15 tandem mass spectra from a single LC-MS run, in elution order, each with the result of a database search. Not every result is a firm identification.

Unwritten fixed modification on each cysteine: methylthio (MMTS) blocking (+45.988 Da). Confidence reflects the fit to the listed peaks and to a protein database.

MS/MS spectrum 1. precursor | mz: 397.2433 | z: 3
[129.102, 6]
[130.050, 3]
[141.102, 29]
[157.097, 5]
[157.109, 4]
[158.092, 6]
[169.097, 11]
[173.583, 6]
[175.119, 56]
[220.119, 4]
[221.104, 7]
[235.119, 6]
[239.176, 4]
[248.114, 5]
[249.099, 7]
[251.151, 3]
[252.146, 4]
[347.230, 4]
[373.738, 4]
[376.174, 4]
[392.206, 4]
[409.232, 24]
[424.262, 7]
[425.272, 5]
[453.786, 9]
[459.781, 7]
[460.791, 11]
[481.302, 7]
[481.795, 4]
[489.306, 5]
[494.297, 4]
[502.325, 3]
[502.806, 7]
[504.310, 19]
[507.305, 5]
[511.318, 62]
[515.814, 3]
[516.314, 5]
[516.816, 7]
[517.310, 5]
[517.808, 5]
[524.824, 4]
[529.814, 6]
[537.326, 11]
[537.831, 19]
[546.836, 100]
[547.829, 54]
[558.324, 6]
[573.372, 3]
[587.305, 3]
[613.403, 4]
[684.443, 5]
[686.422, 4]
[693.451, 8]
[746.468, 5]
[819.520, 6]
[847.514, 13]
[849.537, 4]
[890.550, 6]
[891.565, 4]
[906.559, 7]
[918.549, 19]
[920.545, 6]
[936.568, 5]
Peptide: RPLHQRARR - about even
Assignments: [(157.109, "y(1)-H2O"), (158.092, "y(1)-NH3"), (175.119, "y(1)"), (504.310, "b(4)"), (517.310, "y(8)^2+"), (517.808, "y(8)^2+ isotope"), (686.422, "y(5)"), (936.568, "y(7)")]

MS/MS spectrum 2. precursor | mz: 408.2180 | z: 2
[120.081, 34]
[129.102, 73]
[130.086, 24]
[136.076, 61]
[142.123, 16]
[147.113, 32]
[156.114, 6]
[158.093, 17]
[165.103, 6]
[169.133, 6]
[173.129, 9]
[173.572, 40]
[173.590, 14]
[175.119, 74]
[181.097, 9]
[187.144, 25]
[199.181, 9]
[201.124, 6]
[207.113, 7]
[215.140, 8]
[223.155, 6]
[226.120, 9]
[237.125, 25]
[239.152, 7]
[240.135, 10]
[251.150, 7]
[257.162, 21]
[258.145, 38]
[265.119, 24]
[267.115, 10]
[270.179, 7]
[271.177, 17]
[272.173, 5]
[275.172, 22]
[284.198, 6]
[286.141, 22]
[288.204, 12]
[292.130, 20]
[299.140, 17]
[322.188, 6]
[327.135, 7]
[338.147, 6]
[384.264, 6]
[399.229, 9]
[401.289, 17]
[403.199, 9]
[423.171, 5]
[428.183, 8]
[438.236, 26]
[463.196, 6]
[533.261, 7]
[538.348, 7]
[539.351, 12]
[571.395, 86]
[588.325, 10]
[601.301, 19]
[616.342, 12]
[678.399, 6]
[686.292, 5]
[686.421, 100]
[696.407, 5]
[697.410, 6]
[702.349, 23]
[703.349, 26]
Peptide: no peptide assigned

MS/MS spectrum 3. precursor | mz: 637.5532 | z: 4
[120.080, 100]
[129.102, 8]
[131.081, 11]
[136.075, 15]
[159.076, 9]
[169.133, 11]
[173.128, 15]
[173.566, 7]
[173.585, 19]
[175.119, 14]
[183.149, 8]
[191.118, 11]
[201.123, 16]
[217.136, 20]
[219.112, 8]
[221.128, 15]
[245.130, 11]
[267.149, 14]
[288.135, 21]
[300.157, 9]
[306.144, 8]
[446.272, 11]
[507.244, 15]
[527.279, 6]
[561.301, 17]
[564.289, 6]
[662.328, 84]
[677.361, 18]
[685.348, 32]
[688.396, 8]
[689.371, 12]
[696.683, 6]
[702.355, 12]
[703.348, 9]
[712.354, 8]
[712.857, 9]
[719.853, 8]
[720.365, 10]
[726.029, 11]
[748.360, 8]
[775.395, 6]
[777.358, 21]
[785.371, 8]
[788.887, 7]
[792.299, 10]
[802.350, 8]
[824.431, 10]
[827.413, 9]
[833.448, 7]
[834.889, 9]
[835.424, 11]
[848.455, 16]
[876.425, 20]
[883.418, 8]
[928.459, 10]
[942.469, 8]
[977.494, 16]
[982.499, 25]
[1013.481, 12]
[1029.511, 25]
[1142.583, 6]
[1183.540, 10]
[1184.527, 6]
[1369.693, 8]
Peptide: unknown

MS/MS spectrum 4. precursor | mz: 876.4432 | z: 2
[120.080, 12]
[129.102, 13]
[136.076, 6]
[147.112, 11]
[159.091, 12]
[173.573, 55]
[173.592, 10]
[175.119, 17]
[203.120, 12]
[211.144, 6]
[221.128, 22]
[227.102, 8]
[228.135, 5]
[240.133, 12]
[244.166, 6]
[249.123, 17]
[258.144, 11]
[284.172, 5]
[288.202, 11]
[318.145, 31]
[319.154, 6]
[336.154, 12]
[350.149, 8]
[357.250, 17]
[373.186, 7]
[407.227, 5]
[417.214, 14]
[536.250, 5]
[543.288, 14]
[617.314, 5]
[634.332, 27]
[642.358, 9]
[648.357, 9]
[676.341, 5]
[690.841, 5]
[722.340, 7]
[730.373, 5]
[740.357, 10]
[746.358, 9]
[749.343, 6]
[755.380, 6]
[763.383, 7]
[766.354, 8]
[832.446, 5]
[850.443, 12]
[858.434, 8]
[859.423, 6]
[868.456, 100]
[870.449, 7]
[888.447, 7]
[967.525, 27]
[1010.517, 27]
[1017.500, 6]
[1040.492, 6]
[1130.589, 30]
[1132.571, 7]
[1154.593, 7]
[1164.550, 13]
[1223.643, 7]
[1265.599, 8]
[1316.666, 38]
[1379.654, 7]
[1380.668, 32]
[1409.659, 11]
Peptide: no reliable match
Seems to contain ions of: TFSVWYVPEVTGTHK (2+), giving y(1) 147.112, b(2) 249.123, y(2) 284.172, b(3) 336.154, y(5) 543.288, y(6) 642.358, y(8) 868.456, y(9) 967.525, y(10) 1130.589, y(11) 1316.666

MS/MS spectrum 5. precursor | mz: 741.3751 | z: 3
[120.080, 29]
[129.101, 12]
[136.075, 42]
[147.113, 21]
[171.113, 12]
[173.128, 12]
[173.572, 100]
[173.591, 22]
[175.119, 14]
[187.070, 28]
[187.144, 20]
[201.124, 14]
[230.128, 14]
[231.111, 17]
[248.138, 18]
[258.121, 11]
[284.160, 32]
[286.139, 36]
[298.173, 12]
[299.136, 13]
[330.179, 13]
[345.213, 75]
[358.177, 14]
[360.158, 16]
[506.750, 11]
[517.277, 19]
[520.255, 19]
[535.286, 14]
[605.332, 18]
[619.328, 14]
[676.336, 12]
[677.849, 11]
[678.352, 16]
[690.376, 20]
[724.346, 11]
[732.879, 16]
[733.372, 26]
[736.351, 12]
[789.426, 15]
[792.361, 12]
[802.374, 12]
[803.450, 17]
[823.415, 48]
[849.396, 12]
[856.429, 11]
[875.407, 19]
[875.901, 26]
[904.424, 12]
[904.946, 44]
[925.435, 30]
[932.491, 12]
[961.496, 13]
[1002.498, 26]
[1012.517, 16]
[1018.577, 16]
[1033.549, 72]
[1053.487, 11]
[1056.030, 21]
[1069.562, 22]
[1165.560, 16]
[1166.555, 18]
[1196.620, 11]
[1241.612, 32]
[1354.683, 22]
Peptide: no confident match

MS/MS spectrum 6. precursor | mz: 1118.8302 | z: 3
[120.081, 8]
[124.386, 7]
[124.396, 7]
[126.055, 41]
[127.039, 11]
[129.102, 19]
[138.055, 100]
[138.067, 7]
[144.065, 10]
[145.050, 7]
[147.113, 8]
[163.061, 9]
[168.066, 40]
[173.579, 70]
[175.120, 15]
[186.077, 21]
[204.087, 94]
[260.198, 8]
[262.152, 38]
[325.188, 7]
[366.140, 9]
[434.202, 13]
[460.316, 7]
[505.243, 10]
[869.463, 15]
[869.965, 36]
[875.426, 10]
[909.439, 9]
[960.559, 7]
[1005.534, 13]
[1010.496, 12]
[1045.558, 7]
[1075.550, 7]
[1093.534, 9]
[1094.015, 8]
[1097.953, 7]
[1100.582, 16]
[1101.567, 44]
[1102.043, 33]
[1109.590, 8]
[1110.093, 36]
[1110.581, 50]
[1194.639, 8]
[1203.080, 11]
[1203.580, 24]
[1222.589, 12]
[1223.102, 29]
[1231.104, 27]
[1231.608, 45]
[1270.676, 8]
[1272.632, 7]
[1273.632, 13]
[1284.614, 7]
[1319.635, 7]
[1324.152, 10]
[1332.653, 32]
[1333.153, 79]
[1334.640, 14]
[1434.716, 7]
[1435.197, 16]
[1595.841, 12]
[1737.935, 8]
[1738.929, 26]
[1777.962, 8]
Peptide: unknown

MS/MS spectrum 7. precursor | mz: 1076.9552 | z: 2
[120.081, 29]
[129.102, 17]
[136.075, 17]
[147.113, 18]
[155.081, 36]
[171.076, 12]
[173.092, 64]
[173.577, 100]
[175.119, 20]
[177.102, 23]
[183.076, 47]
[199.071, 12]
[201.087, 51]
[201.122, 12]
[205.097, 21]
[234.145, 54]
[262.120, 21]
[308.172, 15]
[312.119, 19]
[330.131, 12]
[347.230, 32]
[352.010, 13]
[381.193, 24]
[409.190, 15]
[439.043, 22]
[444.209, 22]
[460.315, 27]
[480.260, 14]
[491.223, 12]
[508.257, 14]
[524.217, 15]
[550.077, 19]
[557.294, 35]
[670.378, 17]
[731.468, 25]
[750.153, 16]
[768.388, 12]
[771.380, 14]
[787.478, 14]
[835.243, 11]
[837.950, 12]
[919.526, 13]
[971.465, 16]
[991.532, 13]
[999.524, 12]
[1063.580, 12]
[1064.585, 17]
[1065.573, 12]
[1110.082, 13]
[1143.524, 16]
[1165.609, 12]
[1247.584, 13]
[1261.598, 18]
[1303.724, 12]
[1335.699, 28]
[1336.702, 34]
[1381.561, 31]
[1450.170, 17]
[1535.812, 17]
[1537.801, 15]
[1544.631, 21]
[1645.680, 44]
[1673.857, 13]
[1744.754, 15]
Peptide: no reliable match

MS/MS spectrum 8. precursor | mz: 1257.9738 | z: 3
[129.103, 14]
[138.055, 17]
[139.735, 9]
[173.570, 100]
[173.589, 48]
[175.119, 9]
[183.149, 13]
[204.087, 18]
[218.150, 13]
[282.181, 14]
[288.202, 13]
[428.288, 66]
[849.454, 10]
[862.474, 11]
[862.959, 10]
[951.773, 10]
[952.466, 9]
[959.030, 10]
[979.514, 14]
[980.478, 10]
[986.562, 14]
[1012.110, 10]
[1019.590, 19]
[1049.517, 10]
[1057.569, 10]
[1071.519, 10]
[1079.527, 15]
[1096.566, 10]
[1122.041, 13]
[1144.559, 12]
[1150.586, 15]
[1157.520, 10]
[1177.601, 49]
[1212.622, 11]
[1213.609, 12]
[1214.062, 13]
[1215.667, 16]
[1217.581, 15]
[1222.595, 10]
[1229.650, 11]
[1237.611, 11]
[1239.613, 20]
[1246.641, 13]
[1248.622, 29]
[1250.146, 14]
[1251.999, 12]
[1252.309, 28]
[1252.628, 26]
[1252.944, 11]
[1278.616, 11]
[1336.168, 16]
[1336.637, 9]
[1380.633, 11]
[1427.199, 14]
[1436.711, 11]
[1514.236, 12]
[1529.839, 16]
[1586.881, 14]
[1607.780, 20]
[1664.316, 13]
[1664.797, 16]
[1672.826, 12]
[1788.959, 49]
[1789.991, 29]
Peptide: LLDNMAEFFRPTEQDLQHGNSINSLSSVSLPLAK - about even
Assignments: [(129.103, "y(1)-H2O"), (218.150, "y(2)"), (282.181, "int(PLA)"), (428.288, "y(4)"), (862.474, "y(17)^2+"), (952.466, "b(16)-NH3^2+"), (1122.041, "b(19)^2+"), (1214.062, "b(21)-NH3^2+"), (1237.611, "b(10)"), (1252.309, "precursor-NH3^3+"), (1427.199, "b(25)-H2O^2+"), (1514.236, "b(27)-H2O^2+"), (1529.839, "y(15)"), (1586.881, "y(16)"), (1607.780, "b(29)-NH3^2+"), (1664.316, "b(30)-NH3^2+"), (1672.826, "b(30)^2+")]

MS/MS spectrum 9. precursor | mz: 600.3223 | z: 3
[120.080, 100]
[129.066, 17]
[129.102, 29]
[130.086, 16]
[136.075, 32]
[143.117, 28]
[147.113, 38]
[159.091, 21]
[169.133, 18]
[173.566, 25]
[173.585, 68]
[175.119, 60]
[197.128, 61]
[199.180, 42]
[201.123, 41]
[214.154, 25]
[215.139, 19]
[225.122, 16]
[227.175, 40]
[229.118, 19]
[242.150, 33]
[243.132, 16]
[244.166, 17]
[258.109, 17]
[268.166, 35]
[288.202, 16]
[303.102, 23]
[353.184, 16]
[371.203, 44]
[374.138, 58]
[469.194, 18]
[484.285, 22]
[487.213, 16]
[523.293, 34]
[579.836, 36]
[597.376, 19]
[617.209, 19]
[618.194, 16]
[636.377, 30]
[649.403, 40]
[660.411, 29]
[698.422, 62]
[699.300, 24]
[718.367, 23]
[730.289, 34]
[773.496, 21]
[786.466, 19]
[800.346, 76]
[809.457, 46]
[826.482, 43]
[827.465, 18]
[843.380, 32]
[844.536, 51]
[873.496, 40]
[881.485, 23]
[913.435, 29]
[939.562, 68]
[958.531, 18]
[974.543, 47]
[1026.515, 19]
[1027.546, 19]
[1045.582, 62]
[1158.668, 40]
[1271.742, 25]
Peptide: unidentified

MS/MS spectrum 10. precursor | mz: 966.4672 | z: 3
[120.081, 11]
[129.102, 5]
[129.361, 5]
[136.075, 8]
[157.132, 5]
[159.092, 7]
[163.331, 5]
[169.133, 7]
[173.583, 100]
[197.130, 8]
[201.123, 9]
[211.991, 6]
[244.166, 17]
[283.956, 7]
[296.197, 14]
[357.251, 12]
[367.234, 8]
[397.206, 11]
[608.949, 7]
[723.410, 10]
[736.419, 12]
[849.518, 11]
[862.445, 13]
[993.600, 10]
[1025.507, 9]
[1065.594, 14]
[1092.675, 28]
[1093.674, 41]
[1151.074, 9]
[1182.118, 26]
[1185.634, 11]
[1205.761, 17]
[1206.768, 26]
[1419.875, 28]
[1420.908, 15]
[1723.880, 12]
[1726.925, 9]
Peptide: no reliable match

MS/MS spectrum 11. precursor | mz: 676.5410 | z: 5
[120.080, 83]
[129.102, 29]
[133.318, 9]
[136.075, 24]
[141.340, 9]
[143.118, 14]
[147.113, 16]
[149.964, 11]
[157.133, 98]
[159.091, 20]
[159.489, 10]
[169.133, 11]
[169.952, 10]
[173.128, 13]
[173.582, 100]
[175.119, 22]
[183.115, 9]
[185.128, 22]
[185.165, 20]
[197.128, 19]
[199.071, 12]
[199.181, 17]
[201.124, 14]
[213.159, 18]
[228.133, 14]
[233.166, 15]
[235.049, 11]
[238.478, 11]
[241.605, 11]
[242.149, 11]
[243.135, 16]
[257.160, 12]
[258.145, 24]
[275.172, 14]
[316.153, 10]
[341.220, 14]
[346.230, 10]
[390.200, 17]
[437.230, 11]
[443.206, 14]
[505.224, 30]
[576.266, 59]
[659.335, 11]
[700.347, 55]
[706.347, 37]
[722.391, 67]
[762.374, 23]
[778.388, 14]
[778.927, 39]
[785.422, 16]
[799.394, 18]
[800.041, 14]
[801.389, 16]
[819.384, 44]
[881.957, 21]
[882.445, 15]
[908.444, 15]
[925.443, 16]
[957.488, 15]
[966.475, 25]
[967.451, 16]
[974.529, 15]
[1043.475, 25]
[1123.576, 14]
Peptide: AIFTGHSAVVEDVAWHLLHESLFGSVADDQK - highly likely
Formula: C153H228N40O47
Precursor mass error: +0.2 ppm
Assignments: [(120.080, "imm F"), (129.102, "y(1)-H2O"), (147.113, "y(1)"), (157.133, "a(2)"), (159.091, "imm W"), (185.128, "b(2)"), (257.160, "y(2)-H2O"), (258.145, "y(2)-NH3"), (275.172, "y(2)"), (390.200, "y(3)"), (437.230, "int(WHL)"), (443.206, "int(FTGH)"), (505.224, "y(4)"), (576.266, "y(5)"), (762.374, "y(7)"), (799.394, "y(21)^3+"), (819.384, "y(8)")]

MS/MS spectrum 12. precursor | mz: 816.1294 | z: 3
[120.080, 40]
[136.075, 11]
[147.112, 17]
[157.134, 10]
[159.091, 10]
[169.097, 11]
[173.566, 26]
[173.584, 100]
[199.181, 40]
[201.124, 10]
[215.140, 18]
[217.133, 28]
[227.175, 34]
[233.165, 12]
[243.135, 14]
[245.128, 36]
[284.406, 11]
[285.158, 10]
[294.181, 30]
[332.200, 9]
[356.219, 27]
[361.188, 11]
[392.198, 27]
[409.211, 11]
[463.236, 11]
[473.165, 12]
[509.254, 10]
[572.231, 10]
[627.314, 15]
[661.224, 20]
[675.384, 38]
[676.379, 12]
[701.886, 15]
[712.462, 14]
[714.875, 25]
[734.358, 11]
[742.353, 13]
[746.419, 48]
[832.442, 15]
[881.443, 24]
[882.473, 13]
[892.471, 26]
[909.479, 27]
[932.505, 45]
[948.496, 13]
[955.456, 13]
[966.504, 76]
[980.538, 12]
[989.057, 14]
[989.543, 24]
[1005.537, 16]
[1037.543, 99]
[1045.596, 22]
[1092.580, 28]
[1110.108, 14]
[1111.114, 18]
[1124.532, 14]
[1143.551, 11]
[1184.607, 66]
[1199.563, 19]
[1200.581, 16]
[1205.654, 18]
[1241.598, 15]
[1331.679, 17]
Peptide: none found

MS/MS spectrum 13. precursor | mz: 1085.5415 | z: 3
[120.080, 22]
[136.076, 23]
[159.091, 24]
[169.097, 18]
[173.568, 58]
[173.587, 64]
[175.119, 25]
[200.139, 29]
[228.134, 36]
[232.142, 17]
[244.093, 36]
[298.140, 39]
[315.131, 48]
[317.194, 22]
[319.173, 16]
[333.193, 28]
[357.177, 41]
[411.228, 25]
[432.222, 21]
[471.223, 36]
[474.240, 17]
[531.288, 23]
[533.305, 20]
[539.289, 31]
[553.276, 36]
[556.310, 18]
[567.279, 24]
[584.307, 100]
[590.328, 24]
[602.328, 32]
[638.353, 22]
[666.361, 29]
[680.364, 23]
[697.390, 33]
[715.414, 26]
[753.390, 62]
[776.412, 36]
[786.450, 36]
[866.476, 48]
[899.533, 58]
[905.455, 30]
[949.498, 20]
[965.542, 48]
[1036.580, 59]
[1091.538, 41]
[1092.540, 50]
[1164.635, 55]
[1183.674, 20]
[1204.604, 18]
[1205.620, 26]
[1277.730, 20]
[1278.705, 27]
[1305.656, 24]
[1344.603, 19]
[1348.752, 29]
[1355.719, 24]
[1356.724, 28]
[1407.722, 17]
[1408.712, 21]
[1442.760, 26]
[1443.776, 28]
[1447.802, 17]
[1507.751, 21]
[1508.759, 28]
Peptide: unassigned
Seems to contain ions of: NIENIIPAEIPLAQEVTTTLWEWGSIWK (3+), giving b(2) 228.134, y(2) 333.193, b(3) 357.177, b(4) 471.223, y(4) 533.305, b(5) 584.307, y(5) 590.328, b(6) 697.390, y(6) 776.412, y(7) 905.455, y(8) 1091.538, y(10) 1305.656, y(12) 1507.751

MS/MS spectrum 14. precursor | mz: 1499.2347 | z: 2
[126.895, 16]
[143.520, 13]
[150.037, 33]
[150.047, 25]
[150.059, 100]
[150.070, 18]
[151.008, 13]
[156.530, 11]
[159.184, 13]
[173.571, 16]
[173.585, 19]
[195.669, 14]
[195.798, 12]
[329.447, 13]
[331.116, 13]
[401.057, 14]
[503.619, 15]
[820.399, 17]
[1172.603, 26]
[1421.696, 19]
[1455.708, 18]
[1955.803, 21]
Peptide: no confident match

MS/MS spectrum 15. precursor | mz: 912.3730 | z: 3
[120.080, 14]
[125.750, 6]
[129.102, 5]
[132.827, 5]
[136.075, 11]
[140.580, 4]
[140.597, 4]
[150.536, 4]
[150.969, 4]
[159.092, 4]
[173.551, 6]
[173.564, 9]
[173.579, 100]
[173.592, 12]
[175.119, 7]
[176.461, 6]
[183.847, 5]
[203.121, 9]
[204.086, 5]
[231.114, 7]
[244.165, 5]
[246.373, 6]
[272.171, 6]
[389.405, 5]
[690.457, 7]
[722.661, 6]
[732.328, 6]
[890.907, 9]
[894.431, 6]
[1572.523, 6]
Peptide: no peptide assigned

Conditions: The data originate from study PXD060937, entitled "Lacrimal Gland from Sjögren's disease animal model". The sample comes from Mus musculus. Sample details: material: lacrimal gland; strain: NOR/LtJ (NOD-derived); health: Sjögren's disease model (dry eye); time: 38 weeks of age; extract: urea lysate, S-Trap tryptic digest. The proteins underwent trypsin digestion. Instrument: Orbitrap Fusion ETD (fragmentation by HCD).